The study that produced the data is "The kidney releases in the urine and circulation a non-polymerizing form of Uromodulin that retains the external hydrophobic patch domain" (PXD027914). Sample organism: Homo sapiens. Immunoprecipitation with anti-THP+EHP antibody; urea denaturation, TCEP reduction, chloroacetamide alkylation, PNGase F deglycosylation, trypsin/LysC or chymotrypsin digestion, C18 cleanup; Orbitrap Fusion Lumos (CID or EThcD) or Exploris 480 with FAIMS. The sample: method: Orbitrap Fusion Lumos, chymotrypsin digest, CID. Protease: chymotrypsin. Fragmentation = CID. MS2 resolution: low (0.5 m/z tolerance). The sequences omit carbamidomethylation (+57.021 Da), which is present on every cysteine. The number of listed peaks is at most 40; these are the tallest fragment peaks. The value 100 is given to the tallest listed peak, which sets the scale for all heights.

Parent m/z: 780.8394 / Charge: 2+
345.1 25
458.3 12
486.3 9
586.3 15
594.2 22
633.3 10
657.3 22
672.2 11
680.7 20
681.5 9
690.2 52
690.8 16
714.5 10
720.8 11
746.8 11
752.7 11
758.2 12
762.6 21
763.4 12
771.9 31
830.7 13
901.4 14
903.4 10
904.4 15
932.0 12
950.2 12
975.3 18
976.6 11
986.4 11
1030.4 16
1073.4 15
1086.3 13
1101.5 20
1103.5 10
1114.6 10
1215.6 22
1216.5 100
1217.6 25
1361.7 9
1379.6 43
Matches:
1) TISGVQAEDEADYY (likely)
2) TVSGLQAEDEADYY (long shot)
Peaks accounted for (top candidate):
- 345.1: y2
- 458.3: b5
- 586.3: b6
- 657.3: b7
- 771.9: prec-H2O++
- 901.4: b9
- 904.4: y7
- 975.3: y8
- 1030.4: b10
- 1086.3: y9-NH3
- 1101.5: b11
- 1103.5: y9
- 1216.5: b12
- 1217.6: b12 13C
- 1361.7: b13-H2O
- 1379.6: b13